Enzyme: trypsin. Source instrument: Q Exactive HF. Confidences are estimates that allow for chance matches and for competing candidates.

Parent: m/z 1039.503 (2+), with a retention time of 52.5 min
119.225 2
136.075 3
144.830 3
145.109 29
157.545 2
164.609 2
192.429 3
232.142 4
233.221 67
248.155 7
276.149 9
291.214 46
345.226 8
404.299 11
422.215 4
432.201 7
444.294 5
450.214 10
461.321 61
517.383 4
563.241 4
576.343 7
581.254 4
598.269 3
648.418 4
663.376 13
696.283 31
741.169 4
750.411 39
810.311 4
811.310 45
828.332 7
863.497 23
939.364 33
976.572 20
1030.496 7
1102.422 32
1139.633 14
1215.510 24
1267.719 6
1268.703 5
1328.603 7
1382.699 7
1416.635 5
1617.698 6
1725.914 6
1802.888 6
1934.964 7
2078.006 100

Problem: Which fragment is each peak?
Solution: 291.214 -> y(1), 404.299 -> y(2), 461.321 -> y(3), 576.343 -> y(4), 663.376 -> y(5), 750.411 -> y(6), 863.497 -> y(7), 976.572 -> y(8), 1139.633 -> y(9), 1267.719 -> y(10), 1802.888 -> y(15), 276.149 -> b(1), 450.214 -> b(3), 581.254 -> b(4), 696.283 -> b(5), 811.310 -> b(6), 939.364 -> b(7), 1102.422 -> b(8), 1215.510 -> b(9), 1328.603 -> b(10), 1617.698 -> b(13), 444.294 -> y(3)-NH3, 432.201 -> b(3)-H2O, 563.241 -> b(4)-H2O, 248.155 -> a(1), 422.215 -> a(3), 1030.496 -> precursor-H2O(2+), 2078.006 -> precursor, 136.075 -> Y immonium, 145.109 -> tag ion

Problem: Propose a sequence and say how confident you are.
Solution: [iTRAQ4plex]-MSSMDDQYLLSSDGLK[iTRAQ4plex]
ID confidence: 99%
Next best: n/a

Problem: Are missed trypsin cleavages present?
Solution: The peptide contains none.